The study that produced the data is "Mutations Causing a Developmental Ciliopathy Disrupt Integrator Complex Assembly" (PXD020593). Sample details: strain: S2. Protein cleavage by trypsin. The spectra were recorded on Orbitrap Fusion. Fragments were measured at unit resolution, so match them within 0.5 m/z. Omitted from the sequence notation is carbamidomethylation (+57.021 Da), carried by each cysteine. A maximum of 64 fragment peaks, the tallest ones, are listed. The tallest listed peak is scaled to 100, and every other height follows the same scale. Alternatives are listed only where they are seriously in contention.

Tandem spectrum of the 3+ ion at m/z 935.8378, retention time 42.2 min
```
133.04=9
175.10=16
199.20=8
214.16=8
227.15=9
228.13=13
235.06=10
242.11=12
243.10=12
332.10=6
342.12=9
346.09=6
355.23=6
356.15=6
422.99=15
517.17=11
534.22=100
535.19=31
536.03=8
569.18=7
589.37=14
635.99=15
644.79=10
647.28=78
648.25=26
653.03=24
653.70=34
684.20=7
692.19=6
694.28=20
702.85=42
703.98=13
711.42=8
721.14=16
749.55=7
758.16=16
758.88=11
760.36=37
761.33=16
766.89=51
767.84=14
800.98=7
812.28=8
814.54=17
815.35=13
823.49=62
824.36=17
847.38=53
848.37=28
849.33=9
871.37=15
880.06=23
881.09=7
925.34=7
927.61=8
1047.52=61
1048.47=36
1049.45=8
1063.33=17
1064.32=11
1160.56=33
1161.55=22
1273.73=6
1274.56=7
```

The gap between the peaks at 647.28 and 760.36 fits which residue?
Observed difference: 113.08. Matching residue: leucine or isoleucine (L/I). Residue mass: 113.08.

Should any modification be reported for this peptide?
Negative.

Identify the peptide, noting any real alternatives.
  DFCANLDKVNQVQIILSSILPYVR (confidence 0.99)

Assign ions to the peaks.
175.10,y1
235.06,a2
422.99,b3
517.17,y4-NH3
534.22,y4
535.19,y4 iso1
589.37,b10++
647.28,y5
648.25,y5 iso1
653.70,b11++
694.28,b12-NH3++ or b12-H2O++
702.85,b12++
721.14,b6
760.36,y6
761.33,y6 iso1
766.89,b13++
814.54,b14-H2O++
823.49,b14++
847.38,y7
848.37,y7 iso1
880.06,b15++
927.61,b16-H2O++
1047.52,y9
1048.47,y9 iso1
1063.33,b9
1064.32,b9 iso1
1160.56,y10
1161.55,y10 iso1
1273.73,y11

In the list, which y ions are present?
y1, y4, y5, y6, y7, y9, y10 and y11.

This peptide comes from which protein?
Serine/threonine-protein phosphatase PP2A 65 kDa regulatory subunit (Pp2A-29B, P36179, Drosophila melanogaster), residues 310 to 333.

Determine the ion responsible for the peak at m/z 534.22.
At m/z 534.22: y4, corresponding to the last 4 residues (PYVR), charge 1+.